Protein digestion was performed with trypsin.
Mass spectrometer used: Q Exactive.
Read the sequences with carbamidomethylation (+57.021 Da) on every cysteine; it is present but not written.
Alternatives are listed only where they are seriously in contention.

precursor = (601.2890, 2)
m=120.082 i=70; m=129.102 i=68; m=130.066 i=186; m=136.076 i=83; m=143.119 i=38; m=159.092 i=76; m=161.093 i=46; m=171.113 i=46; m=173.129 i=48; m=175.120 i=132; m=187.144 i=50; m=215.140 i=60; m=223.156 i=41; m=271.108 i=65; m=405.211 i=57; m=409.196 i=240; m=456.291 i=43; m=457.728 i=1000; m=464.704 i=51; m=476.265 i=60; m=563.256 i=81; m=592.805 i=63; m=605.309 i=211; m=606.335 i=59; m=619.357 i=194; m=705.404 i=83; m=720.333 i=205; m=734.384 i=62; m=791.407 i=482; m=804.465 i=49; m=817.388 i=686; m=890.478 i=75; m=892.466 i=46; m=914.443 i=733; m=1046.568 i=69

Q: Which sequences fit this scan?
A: WTPPDEMVAR
Confidence: high

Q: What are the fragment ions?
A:
143.12  internal VA-28
159.09  immonium W
171.11  internal VA
175.12  y1
409.20  y7^2
457.73  y8^2
476.27  y4
605.31  y5
720.33  y6
817.39  y7
914.44  y8

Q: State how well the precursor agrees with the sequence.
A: Error in ppm: +3.1 (calculated m/z 601.2871).